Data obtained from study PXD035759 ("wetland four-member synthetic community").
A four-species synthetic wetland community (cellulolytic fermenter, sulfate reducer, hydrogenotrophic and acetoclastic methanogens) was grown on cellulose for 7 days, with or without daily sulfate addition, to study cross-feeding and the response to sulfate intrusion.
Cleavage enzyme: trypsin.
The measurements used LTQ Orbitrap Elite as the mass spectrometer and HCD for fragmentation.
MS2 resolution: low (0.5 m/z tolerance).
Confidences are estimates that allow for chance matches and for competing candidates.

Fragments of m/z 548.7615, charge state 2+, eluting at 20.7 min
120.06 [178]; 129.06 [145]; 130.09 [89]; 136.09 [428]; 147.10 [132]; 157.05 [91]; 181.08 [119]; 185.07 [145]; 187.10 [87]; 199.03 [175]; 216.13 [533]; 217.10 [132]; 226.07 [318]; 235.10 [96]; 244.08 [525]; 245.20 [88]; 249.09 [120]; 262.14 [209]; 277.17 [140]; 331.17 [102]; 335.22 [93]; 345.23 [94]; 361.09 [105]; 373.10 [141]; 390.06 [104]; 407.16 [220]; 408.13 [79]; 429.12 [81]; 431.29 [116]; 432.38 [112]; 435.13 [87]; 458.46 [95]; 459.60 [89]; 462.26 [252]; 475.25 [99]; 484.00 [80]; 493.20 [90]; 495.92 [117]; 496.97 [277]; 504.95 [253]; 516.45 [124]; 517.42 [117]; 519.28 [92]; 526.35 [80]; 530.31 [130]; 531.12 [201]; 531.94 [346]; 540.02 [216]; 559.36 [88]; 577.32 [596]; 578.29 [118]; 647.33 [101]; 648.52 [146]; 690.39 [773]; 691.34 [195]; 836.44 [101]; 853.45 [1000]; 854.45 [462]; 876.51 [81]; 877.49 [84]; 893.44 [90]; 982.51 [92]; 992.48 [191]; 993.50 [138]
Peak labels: y1-H2O 129.06, immonium Y 136.09, y1 147.10, a2 216.13, b2-H2O 226.07, b2 244.08, y2 262.14, y3 361.09, b3-NH3 390.06, b3 407.16, b3 13C 408.13, y4 462.26, parent-H2O²⁺ 540.02, y5 577.32, y5 13C 578.29, y6 690.39, y6 13C 691.34, y7-NH3 836.44, y7 853.45, y7 13C 854.45, y8 982.51
Peptide matches:
1. NEYLN[Deamidated]TVDK, 99%
Mass error: +0.0 ppm
Share of listed intensity explained: 55%
Backbone bonds with an ion: 8 of 8
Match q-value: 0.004
Protein match: Copper amine oxidase domain protein (Ccel_1937, B8I3E2)
Protein's organism: Ruminiclostridium cellulolyticum
Residues the ladder does not order: none